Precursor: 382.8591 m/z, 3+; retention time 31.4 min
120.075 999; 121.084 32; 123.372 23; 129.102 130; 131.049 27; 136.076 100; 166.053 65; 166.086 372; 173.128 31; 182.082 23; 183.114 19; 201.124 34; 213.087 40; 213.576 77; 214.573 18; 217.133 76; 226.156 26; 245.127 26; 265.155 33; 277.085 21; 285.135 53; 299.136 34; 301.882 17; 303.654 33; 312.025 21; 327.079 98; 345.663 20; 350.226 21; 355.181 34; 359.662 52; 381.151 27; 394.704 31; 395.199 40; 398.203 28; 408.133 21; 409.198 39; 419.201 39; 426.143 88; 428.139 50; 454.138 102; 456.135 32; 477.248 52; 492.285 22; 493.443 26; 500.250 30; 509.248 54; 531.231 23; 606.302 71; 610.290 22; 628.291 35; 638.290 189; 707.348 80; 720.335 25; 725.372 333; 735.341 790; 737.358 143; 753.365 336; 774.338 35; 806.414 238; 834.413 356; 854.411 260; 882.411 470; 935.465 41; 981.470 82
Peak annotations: 166.09 y1; 265.16 y2; 774.34 y6; 500.25 y8++; 245.13 b2; 753.37 b6; 882.41 b7; 981.47 b8; 217.13 a2; 725.37 a6; 854.41 a7; 381.15 internal ENH; 509.25 internal KENH; 606.30 internal PKENH; 735.34 internal PKENHE
Possible peptides:
1. FPKENHEVF: high
Modifications: none | Calculated monoisotopic mass: 1145.5506 Da | Intensity explained: 44% | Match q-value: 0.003

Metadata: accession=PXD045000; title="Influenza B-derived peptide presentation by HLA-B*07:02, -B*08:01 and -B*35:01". Sample origin: Homo sapiens. Recorded for this sample: strain: C1R.B*35:01; material: B-lymphoblastoid cells; genotype: transfected with HLA-B*35:01; treatment: uninfected; extract: HLA class I peptides immunopurified with W6/32 antibody; fraction: pool 7. The samples were not digested with a protease. The experiment used Q Exactive as its mass spectrometer.